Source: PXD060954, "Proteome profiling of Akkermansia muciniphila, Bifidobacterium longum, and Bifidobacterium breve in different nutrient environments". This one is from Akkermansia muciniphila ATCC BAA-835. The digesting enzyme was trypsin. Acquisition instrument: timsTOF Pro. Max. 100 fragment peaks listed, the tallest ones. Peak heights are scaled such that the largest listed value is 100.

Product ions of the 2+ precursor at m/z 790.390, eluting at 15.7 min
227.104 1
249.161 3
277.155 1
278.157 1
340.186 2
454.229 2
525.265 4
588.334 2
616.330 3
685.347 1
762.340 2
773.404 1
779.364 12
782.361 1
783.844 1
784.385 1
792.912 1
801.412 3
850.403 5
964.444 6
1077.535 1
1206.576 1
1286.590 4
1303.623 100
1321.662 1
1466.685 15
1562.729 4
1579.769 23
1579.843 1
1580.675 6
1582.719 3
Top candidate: IYPELNAPENYTR, very high, 99%
Modifications: none
Elemental formula: C71H106N18O23
Intensity explained: 89%
Taxon: Akkermansia muciniphila
Residues whose order the peaks leave open: P8-R13
Ions assigned: a2 = 249.161; b2 = 277.155; PEL internal = 340.186; PELN internal = 454.229; PELNA internal = 525.265; a5 = 588.334; b5 = 616.330; y6-17 = 762.340; y6 = 779.364; b7-17 = 784.385; b7 = 801.412; y7 = 850.403; y8 = 964.444; y9 = 1077.535; y10 = 1206.576; b11-18 = 1286.590; y11 = 1303.623; y12 = 1466.685; parent = 1579.769